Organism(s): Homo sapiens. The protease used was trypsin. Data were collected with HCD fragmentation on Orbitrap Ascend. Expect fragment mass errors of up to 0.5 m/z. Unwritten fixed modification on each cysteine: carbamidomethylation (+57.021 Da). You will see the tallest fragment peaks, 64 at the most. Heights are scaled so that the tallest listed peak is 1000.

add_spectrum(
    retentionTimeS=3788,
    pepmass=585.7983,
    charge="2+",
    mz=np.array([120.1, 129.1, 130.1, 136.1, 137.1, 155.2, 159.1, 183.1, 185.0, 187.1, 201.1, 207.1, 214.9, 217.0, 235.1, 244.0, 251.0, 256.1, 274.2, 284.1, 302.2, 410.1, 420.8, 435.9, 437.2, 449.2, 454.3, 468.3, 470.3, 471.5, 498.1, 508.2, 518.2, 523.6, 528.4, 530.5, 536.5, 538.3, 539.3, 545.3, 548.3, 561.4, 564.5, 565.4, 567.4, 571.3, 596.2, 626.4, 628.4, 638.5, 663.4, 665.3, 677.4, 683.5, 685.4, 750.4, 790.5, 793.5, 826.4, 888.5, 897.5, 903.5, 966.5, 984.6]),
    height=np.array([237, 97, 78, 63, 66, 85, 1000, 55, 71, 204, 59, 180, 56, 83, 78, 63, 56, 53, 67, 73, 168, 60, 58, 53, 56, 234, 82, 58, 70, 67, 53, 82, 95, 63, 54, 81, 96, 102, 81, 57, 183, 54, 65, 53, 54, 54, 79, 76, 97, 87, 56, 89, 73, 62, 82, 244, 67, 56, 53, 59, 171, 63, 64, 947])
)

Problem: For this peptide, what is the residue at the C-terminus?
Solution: Lysine [K].

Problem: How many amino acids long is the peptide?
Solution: It contains 10 residues.

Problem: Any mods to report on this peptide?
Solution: Yes, the peptide carries a heavy SILAC label on K10.

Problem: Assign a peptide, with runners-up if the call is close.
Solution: {"SVSFSDVFFK[Label:13C(6)15N(2)]": 0.99}

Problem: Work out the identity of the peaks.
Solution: y1 = 155.2 | y2 = 302.2 | y4 = 548.3 | y5 = 663.4 | y6 = 750.4 | y7 = 897.5 | y8 = 984.6 | b2 = 187.1 | b3 = 274.2 | b5 = 508.2 | y1-H2O = 137.1 | y2-H2O = 284.1 | y8-H2O = 966.5 | b3-H2O = 256.1 | a2 = 159.1 | y3 or y7++ = 449.2 | Imm-F = 120.1

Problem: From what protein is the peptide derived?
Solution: NADH dehydrogenase [ubiquinone] 1 beta subcomplex subunit 3 (NDUFB3, O43676), residues 60 to 69.